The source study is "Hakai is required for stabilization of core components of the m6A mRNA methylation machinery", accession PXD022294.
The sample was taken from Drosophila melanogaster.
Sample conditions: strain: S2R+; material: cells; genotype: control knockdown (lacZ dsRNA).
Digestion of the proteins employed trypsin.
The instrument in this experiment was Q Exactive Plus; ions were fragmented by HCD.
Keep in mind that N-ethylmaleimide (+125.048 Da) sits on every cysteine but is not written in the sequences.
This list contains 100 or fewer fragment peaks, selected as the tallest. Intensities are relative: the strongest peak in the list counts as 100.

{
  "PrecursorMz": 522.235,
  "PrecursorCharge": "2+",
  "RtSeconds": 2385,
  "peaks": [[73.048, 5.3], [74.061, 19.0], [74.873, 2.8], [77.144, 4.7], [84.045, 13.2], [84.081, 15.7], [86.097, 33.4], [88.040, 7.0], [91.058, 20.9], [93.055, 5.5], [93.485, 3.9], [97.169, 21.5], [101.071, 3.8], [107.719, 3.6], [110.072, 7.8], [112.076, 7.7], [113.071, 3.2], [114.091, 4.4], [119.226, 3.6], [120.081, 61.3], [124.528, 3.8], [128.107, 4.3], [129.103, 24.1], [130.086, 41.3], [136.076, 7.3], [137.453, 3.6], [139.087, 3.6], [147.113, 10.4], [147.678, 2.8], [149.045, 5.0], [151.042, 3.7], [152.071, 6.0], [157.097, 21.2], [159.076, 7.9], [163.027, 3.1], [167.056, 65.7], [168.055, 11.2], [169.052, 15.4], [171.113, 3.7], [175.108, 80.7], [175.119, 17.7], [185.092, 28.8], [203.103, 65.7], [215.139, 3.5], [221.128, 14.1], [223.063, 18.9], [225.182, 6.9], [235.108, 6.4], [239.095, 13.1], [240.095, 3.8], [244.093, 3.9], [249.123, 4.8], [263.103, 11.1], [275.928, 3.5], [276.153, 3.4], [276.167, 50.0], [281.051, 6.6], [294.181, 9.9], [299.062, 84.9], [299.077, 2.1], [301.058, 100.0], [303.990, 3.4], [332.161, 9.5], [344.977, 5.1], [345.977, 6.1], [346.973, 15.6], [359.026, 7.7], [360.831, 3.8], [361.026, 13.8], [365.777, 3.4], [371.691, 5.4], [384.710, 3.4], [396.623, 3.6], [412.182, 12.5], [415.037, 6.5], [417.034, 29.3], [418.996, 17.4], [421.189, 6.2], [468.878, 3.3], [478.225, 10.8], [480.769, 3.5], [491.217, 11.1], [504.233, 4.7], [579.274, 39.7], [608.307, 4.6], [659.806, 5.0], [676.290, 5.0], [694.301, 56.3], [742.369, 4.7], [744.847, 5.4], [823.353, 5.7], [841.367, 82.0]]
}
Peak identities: {"74.061": "a1", "88.040": "D immonium", "120.081": "F immonium", "175.108": "a2", "175.119": "y1", "185.092": "b2-18", "203.103": "b2", "276.167": "y2", "332.161": "b3-18", "412.182": "y7-18^2+", "421.189": "y7^2+", "478.225": "y4", "579.274": "y5", "676.290": "y6-18", "694.301": "y6", "823.353": "y7-18", "841.367": "y7"}
Candidate: TTFDTSDTR [secure]
Modifications: none
Elemental formula: C42H66N12O19
Calculated monoisotopic mass: 1042.4567 Da
Protein: Dynein heavy chain, cytoplasmic (Dhc64C, P37276)
Location: 1081-1089
Observed mass: 1042.455 Da